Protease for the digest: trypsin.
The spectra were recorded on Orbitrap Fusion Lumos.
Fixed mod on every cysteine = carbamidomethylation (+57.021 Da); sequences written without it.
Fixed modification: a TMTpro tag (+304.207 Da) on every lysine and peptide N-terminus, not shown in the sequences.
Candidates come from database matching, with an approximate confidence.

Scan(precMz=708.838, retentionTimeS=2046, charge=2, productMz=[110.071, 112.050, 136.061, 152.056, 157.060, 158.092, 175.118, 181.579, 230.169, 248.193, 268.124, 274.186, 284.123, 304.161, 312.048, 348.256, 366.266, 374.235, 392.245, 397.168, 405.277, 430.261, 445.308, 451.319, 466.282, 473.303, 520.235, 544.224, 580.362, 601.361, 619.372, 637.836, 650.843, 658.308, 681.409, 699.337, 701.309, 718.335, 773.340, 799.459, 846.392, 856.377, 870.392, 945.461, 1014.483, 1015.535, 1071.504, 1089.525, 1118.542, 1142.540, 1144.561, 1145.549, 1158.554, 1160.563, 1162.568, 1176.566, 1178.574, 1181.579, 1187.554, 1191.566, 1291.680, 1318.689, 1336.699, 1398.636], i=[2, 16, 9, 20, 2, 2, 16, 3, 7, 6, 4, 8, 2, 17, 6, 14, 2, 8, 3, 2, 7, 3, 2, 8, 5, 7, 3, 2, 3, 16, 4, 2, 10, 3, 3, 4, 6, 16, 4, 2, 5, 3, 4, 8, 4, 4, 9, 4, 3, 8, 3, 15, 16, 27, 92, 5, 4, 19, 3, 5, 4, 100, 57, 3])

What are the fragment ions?
175.118 -> y1; 304.161 -> y2; 520.235 -> y4; 718.335 -> y6; 846.392 -> y7; 945.461 -> y8; 699.337 -> b3; 158.092 -> y1-NH3; 701.309 -> y6-NH3; 473.303 -> b2-H3PO4; 601.361 -> b3-H3PO4; 799.459 -> b5-H3PO4; 1015.535 -> b7-H3PO4

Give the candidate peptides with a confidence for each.
S[Phospho]VQPTSEER
Confidence: confident, 99%
Runners-up: none in contention